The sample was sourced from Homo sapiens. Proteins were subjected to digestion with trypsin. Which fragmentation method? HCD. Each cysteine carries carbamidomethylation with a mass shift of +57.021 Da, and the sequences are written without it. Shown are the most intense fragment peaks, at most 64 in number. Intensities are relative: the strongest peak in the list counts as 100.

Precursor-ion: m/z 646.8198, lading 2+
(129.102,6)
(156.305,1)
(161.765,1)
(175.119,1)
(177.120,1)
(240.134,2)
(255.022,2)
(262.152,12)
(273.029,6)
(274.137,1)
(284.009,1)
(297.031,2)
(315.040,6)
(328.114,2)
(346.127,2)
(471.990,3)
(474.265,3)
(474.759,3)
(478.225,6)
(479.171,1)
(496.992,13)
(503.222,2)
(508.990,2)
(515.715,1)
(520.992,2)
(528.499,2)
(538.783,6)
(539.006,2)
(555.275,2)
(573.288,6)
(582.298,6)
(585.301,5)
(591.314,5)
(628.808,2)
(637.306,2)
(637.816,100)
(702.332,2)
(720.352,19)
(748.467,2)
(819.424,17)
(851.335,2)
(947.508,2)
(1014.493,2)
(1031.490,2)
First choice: ESQ(deam)KVELSESR (prob. 0.99)
Modified residues: deamidation on Q3 | Chemical formula: C52H89N15O23 | Theoretical neutral mass: 1291.6256 Da | Bonds covered: 9 of 10 | From protein: DNA replication licensing factor MCM3 (MCM3, P25205) | Residues: 733-743 | Precursor neutral mass: 1291.625 Da
Labelled peaks: 175.119: y1; 262.152: y2; 328.114: b3-H2O; 346.127: b3; 474.265: y8^2; 478.225: y4; 538.783: y9^2; 555.275: b5-H2O; 573.288: b5; 582.298: y10^2; 591.314: y5; 637.816: precursor-H2O^2; 702.332: b6; 720.352: y6; 819.424: y7; 947.508: y8; 1031.490: b9